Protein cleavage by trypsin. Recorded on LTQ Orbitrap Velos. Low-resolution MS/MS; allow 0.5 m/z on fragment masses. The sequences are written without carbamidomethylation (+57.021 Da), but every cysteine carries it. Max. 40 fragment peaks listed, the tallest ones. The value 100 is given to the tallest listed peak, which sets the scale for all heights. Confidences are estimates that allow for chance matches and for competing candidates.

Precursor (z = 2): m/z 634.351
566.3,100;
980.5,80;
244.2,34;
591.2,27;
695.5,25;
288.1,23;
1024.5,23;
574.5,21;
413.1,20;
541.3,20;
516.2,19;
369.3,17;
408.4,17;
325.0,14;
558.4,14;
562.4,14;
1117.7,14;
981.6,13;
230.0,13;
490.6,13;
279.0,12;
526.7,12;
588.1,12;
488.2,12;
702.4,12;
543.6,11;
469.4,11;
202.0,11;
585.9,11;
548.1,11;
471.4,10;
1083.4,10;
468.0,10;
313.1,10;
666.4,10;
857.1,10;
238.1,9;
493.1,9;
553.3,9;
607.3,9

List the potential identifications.
1. SVTPSTEPPKPK [99%]

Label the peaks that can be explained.
| m/z | ion |
|---|---|
| 244.2 | y2 |
| 288.1 | b3 |
| 469.4 | y4 |
| 541.3 | y10²⁺ |
| 566.3 | y5 |
| 695.5 | y6 |
| 702.4 | b7 |
| 980.5 | y9 |
| 981.6 | y9 M+1 |
| 1024.5 | b10 |

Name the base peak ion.
That peak, m/z 566.3, is y5: the last 5 residues (PPKPK), charge 1+.

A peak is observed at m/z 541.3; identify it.
m/z 541.3: y10²⁺, the last 10 residues (TPSTEPPKPK), charge 2+.

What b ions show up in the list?
b3, b7 and b10.